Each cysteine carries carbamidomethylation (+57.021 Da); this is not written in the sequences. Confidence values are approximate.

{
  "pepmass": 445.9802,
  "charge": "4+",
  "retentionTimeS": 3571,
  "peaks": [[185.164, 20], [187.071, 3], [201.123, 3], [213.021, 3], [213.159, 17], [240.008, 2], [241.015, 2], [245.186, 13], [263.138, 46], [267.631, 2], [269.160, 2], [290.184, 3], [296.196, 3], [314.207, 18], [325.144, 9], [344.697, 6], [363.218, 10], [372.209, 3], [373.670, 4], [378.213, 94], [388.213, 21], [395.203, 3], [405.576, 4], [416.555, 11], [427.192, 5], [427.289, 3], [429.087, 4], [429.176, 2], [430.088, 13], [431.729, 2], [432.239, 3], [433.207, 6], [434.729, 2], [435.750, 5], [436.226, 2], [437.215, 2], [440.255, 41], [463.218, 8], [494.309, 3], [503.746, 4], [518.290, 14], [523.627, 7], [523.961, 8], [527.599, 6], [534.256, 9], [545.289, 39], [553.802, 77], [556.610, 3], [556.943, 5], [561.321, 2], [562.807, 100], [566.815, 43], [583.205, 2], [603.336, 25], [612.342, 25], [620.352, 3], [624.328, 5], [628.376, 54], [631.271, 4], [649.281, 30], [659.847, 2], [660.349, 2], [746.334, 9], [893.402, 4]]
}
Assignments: 269.16 [y2 +HL], 494.31 [y4 +PK], 344.70 [y6 2+ +GH], 388.21 [y7 2+ +S], 518.29 [y9 2+ +FL], 566.82 [y10 2+ +P], 378.21 [y10 3+], 624.33 [y11 2+ +D], 416.56 [y11 3+], 659.85 [y12 2+ +A], 527.60 [y14 3+ +DF], 556.61 [y15 3+ +S], 201.12 [b2 +IS], 463.22 [b4 +DF], 534.26 [b5 +A], 649.28 [b6 +D], 746.33 [b7 +P], 893.40 [b8 +F], 435.75 [y8-H2O 2+], 631.27 [b6-H2O], 395.20 [LSGH internal], 556.94 [y15 3+ isotope], 660.35 [y12 2+ isotope]
Match: ISDFADPFLSGHPKHL
Estimated confidence: 0.99
Molecular formula: C83H121N21O23 | Cleavages seen: 11 of 15 | Protein match: Phosphoglycerate dehydrogenase (CHLRE_07g344400v5, A0A2K3DKV5) | Location: 347-362 | Protein's organism: Chlamydomonas reinhardtii

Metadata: Biological source: Chlamydomonas reinhardtii. Experimental condition: run type: fraction series; strain: UTEX 90; material: whole-cell native extract; treatment: DSSO crosslinking (0.5 mM, 1 hour); extract: size exclusion chromatography fraction of native extract; fraction: SEC fraction 19. Peptides were produced with chymotrypsin as the protease. Mass spectrometer Orbitrap Fusion Lumos, fragmentation CID.